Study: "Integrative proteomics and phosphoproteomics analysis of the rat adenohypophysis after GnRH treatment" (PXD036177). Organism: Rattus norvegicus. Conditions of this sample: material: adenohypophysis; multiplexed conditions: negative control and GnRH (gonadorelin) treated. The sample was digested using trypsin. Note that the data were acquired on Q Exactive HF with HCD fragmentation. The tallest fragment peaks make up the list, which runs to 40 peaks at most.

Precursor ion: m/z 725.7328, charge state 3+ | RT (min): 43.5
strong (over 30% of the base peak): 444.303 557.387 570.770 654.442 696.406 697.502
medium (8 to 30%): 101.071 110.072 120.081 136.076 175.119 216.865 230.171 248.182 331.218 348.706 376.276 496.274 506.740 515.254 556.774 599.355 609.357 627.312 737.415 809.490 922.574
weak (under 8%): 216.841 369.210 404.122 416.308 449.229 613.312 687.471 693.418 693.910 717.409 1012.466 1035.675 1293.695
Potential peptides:
* (tmt)-EHLQC(cam)DQLLIPPEVVR - 0.99
Mods: a TMT 6/10/11-plex tag on the N-terminus and carbamidomethylation on C5
Matched intensity: 52%
Protein: Rho GTPase activating protein 8 (Arhgap8, A0ABK0LK11)
Residues: 161-176
Residues whose order the peaks leave open: E1-H2, P12-V15
Identified fragments: {"imm. Q": 101.07, "imm. H": 110.07, "y_1+": 175.12, "whole tag": 230.17, "a_1+": 331.22, "y_6++": 348.71, "b_4++": 369.21, "internal-QC(cam)D": 404.12, "b_5++": 449.23, "b_2+": 496.27, "b_6++": 506.74, "b_7++": 570.77, "y_5+": 599.36, "b_3+": 609.36, "b_8++": 627.31, "y_6+": 696.41, "b_4+": 737.42, "y_7+": 809.49, "y_8+": 922.57, "b_6+": 1012.47}